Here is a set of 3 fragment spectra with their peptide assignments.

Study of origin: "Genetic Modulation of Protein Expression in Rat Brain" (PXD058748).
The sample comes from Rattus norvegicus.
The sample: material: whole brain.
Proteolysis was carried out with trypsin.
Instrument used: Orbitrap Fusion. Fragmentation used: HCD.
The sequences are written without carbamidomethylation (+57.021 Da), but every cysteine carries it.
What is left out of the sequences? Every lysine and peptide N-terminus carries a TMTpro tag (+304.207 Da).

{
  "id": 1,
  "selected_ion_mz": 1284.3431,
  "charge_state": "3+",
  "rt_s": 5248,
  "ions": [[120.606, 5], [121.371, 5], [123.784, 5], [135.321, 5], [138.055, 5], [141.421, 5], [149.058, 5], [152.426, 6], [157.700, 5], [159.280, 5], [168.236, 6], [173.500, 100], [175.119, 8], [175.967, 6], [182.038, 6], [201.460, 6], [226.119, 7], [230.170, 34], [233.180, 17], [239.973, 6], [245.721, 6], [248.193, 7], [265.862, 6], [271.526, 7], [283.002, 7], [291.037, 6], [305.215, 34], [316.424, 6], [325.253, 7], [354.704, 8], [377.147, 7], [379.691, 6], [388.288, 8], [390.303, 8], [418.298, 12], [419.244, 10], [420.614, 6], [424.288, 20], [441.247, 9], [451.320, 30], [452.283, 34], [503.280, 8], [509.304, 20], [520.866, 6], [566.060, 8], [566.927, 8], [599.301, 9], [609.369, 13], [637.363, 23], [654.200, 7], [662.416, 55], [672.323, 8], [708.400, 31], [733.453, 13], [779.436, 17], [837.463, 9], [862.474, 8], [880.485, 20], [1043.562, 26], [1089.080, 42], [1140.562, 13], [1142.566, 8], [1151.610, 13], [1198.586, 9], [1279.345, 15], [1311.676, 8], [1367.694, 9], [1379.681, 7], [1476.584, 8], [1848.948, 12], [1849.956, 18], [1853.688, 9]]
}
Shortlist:
1. FGQAATMEGIGAIGGTPPAFNRPAPGAEFAPNK	90%
Formula: C161[13C]14H270N42[15N]4O49S
Precursor mass error: -1.2 ppm
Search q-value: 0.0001
Neutral mass: 3850.007 Da
Order taken from the database: M7-E8, G9-G11, A12-F29, P31-N32
Fragment assignments: 226.119 -> internal-APG; 305.215 -> tag ion; 424.288 -> a1; 451.320 -> y1; 452.283 -> b1; 509.304 -> b2; 609.369 -> a3; 637.363 -> b3; 662.416 -> y3; 708.400 -> b4; 733.453 -> y4; 779.436 -> b5; 862.474 -> b6-H2O; 880.485 -> b6; 1140.562 -> b8; 1367.694 -> b11

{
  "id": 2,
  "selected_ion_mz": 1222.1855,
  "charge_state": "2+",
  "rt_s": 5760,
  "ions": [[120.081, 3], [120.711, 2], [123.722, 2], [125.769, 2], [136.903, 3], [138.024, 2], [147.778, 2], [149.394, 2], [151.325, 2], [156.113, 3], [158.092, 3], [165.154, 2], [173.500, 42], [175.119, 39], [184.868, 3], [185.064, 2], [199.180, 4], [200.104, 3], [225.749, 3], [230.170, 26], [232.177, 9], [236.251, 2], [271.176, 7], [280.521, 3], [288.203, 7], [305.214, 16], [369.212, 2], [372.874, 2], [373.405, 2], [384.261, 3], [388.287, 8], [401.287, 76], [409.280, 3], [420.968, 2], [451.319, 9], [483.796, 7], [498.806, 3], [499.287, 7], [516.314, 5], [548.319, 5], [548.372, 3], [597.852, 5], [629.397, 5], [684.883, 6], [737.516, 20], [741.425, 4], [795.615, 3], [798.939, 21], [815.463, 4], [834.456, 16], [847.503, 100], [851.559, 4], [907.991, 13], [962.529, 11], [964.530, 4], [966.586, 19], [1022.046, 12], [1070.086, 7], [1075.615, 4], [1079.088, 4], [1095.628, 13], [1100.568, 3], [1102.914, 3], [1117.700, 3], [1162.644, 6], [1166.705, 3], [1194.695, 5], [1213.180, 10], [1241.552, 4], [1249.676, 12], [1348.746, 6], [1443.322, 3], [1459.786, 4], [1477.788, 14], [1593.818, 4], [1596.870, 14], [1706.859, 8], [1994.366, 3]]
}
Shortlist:
1. KNDEVSSLDAFLDLIR	99%
Formula: C96[13C]14H181N23[15N]4O34
Precursor mass error: -2.1 ppm
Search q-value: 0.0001
Neutral mass: 2442.356 Da
Order taken from the database: none
Fragment assignments: 120.081 -> immonium F; 158.092 -> y1-NH3; 175.119 -> y1; 271.176 -> y2-NH3; 288.203 -> y2; 305.214 -> tag ion; 384.261 -> y3-NH3; 401.287 -> y3; 499.287 -> y4-NH3; 516.314 -> y4; 629.397 -> y5; 737.516 -> b1; 741.425 -> b8^2; 798.939 -> b9^2; 834.456 -> b10^2; 847.503 -> y7; 851.559 -> b2; 907.991 -> b11^2; 962.529 -> y8; 964.530 -> b12^2; 966.586 -> b3; 1022.046 -> b13^2; 1075.615 -> y9; 1095.628 -> b4; 1162.644 -> y10; 1166.705 -> a5; 1194.695 -> b5; 1213.180 -> precursor-H2O^2; 1249.676 -> y11; 1348.746 -> y12; 1459.786 -> y13-H2O; 1477.788 -> y13; 1596.870 -> b9; 1706.859 -> y15

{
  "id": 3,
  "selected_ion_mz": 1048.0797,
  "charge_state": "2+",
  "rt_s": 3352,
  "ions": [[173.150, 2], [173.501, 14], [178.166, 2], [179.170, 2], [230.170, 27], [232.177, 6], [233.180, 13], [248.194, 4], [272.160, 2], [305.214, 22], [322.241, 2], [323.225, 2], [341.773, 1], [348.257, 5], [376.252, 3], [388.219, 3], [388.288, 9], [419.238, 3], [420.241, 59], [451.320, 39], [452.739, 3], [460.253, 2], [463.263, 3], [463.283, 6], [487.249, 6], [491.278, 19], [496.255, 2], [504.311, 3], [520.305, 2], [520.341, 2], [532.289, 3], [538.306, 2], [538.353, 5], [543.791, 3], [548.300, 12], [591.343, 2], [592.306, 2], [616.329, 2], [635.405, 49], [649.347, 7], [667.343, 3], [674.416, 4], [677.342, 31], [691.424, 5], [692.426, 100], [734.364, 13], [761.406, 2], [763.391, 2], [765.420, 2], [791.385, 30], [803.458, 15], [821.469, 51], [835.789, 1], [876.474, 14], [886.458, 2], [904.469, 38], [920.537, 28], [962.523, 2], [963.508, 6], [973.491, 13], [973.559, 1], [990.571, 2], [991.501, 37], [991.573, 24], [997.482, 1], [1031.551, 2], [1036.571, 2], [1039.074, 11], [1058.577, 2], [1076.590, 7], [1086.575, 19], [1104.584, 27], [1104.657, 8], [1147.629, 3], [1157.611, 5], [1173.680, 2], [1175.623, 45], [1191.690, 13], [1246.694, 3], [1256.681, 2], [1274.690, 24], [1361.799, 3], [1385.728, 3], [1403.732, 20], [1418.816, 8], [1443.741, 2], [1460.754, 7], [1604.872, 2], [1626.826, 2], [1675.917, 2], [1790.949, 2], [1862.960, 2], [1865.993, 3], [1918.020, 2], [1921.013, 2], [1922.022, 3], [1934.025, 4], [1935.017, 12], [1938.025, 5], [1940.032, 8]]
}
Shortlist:
1. DAGEGGLSLAVEGPSK	99%
Formula: C78[13C]14H153N19[15N]4O31
Precursor mass error: -0.3 ppm
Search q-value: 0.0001
Neutral mass: 2094.145 Da
Order taken from the database: none
Fragment assignments: 272.160 -> internal-SLA; 305.214 -> tag ion; 420.241 -> b1; 451.320 -> y1; 463.283 -> a2; 491.278 -> b2; 520.305 -> a3; 520.341 -> y2-H2O; 538.353 -> y2; 548.300 -> b3; 635.405 -> y3; 649.347 -> a4; 674.416 -> y4-H2O; 677.342 -> b4; 692.426 -> y4; 734.364 -> b5; 763.391 -> a6; 791.385 -> b6; 803.458 -> y5-H2O; 821.469 -> y5; 876.474 -> a7; 886.458 -> b7-H2O; 904.469 -> b7; 920.537 -> y6; 963.508 -> a8; 973.491 -> b8-H2O; 973.559 -> y7-H2O; 991.501 -> b8; 991.573 -> y7; 1039.074 -> precursor-H2O^2; 1076.590 -> a9; 1086.575 -> b9-H2O; 1104.584 -> b9; 1104.657 -> y8; 1147.629 -> a10; 1157.611 -> b10-H2O; 1173.680 -> y9-H2O; 1175.623 -> b10; 1191.690 -> y9; 1246.694 -> a11; 1256.681 -> b11-H2O; 1274.690 -> b11; 1361.799 -> y11; 1385.728 -> b12-H2O; 1403.732 -> b12; 1418.816 -> y12; 1460.754 -> b13; 1604.872 -> y14; 1626.826 -> b15-H2O; 1675.917 -> y15